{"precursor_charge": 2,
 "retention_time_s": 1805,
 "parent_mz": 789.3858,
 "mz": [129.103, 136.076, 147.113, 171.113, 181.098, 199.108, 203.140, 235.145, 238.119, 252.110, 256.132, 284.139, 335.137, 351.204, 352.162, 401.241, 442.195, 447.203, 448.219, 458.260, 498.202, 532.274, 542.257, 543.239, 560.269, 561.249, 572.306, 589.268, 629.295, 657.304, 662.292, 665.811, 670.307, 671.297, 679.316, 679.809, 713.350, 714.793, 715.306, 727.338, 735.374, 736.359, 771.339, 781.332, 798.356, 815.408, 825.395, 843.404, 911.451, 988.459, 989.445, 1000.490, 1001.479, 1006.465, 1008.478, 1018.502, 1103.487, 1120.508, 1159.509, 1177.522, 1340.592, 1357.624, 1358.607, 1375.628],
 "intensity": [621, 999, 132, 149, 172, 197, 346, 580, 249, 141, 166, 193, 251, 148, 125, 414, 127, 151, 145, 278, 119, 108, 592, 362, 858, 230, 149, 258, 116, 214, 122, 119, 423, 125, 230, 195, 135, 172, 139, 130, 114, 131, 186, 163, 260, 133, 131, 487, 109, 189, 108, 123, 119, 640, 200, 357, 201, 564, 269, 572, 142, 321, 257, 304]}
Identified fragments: 203.14 y2 +LA; 401.24 y4 +PT; 458.26 y5 +G; 572.31 y6 +N; 735.37 y7 +Y; 1018.50 y9 +PW; 560.27 b5; 843.40 b7 +PW; 1006.47 b8 +Y; 1120.51 b9 +N; 1177.52 b10 +G; 589.27 b10(2+); 1375.63 b12 +PT; 1000.49 y9-H2O; 1001.48 y9-NH3; 199.11 b2-NH3; 442.20 b4-NH3; 542.26 b5-H2O; 543.24 b5-NH3; 825.40 b7-H2O; 988.46 b8-H2O; 989.45 b8-NH3; 1103.49 b9-NH3; 1159.51 b10-H2O; 1357.62 b12-H2O; 1358.61 b12-NH3; 679.32 b12-H2O(2+); 679.81 b12-NH3(2+); 532.27 a5; 815.41 a7; 284.14 int PW; 335.14 int YNG; 447.20 int PWY; 561.25 int PWYN; 136.08 imm(Y)
Peptide call: KSENTPWYNGPTLA, 0.90
PTMs: none; Calculated mass: 1576.7522 Da; Precursor error: +3.1 ppm; Cleavages seen: 6 of 13; Source protein: Elongation factor 1-alpha (tuf, Q6LXI1); Location: 199-212; Protein's organism: Methanococcus maripaludis; Observed mass: 1576.757 Da

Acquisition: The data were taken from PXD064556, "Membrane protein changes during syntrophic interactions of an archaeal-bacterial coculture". The study covers Nitratidesulfovibrio vulgaris str. Hildenborough and Methanococcus maripaludis S2. Experimental condition: treatment: monoculture; material: whole cells; medium: CCMA medium, anaerobic, 37 °C; time: stationary phase. Protease for the digest: trypsin. How were the spectra acquired? On Orbitrap Exploris 480, using HCD.